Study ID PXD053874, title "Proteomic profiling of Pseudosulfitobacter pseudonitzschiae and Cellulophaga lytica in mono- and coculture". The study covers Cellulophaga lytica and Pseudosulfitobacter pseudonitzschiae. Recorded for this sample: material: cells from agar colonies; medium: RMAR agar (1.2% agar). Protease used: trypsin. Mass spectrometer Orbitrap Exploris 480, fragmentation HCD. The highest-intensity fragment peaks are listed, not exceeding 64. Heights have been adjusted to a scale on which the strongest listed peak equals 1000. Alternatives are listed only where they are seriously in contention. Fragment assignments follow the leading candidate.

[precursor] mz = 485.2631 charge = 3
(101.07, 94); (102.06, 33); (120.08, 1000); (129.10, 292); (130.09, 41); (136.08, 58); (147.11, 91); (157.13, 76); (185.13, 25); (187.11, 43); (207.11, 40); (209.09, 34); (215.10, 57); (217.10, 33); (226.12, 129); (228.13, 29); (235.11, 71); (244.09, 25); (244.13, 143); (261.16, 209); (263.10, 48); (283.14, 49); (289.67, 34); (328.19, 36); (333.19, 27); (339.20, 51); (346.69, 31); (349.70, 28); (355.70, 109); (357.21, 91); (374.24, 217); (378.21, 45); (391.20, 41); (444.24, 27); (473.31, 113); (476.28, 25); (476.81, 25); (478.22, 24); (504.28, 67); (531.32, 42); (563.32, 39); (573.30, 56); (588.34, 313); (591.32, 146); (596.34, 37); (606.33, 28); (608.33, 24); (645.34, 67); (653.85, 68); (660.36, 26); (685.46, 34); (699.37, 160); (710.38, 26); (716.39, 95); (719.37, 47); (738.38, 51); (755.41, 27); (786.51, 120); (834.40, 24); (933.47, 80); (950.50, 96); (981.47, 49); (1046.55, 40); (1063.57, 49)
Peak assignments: y1 (147.11), y2 (261.16), y3 (374.24), y4 (473.31), y5 (588.34), y6 (716.39), y8 (950.50), y9 (1063.57), y10++ (596.34), y11++ (653.85), b2 (263.10), b3 (391.20), b4 (504.28), b5 (591.32), b6 (738.38), b8 (981.47), y1-H2O (129.10), y1-NH3 (130.09), y2-NH3 (244.13), y3-NH3 (357.21), y6-NH3 (699.37), y6-H2O++ (349.70), y8-NH3 (933.47), y9-NH3 (1046.55), y11-NH3++ (645.34), b5-H2O (573.30), a2 (235.11), a4 (476.28), int(DV-CO) (187.11), int(DV) (215.10), int(LN) (228.13), int(QD) (244.09), int(DVL) (328.19), int(DKIS) (444.24), immonium Q (101.07), immonium F (120.08)
Sequence: FDKISFQDVLNK
Probability: 0.99
Modified residues: none
Elemental formula: C67H104N16O20
Calculated mass: 1452.7613 Da
Intensity explained: 76%
Bonds covered: 11 of 11
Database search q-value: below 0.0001
From protein: Uridylate kinase (pyrH, F0RC26)
Precursor neutral mass: 1452.767 Da
Residues the ladder does not order: none